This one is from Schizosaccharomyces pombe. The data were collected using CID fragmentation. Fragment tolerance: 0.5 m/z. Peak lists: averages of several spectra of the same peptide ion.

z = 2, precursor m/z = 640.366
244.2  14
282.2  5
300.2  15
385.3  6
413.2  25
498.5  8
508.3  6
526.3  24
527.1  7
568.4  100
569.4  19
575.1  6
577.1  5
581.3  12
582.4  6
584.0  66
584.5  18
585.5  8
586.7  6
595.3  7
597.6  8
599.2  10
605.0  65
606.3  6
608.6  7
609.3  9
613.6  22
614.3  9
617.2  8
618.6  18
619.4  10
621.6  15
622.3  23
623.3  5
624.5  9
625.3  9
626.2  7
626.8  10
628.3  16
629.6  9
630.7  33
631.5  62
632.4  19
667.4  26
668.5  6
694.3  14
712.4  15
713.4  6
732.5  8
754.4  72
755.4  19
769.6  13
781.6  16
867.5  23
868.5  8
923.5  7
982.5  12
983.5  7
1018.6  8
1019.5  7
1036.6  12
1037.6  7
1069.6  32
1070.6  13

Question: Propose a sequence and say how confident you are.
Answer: LPSDLSVPNLPK
Posterior probability: 0.99

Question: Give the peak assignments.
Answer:
m/z 244.2: y2
m/z 568.4: y5
m/z 667.4: y6
m/z 754.4: y7
m/z 867.5: y8
m/z 982.5: y9
m/z 1069.6: y10
m/z 584.0: y11++
m/z 413.2: b4
m/z 526.3: b5
m/z 712.4: b7
m/z 923.5: b9
m/z 1036.6: b10
m/z 508.3: b5-H2O
m/z 595.3: b6-H2O
m/z 694.3: b7-H2O
m/z 1018.6: b10-H2O
m/z 385.3: a4
m/z 631.5: precursor-H2O++
m/z 569.4: y5 M+1
m/z 668.5: y6 M+1
m/z 713.4: b7 M+1
m/z 755.4: y7 M+1
m/z 868.5: y8 M+1
m/z 983.5: y9 M+1
m/z 1037.6: b10 M+1
m/z 1070.6: y10 M+1

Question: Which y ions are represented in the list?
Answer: y2, y5, y6, y7, y8, y9, y10 and y11.

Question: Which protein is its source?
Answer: ATP-dependent helicase upf1 (upf1, Q09820), residues 381 to 392.

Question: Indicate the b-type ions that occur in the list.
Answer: b4, b5, b7, b9 and b10.